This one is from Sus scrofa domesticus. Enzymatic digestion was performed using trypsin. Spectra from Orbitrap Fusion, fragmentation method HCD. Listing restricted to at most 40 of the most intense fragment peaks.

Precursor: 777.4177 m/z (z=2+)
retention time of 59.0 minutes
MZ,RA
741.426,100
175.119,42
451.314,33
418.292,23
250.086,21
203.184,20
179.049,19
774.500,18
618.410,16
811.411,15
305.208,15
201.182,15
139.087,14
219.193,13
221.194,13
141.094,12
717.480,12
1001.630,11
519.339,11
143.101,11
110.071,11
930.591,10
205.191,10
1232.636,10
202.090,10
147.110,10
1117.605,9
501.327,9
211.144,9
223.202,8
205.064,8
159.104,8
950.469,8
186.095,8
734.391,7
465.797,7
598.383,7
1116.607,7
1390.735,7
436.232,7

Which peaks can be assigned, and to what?
- 179.049: y1
- 250.086: y2
- 418.292: b1
- 519.339: b2
- 618.410: b3
- 717.480: b4
- 774.500: b5
- 930.591: b7
- 1001.630: b8
- 501.327: b2-18

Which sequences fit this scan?
1. (+304.21)-ITVVGVGAVGM(+15.99)AC(+57.02) [0.99]

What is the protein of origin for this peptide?
L-lactate dehydrogenase A chain (LDHA, P00339), residues 23 to 35 (not unique: other genes encoding it, 2).

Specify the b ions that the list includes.
b1, b2, b3, b4, b5, b7 and b8.

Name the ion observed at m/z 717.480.
Ion b4 is the peak at m/z 717.480: the first 4 residues (ITVV), charge 1+.

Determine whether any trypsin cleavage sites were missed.
None.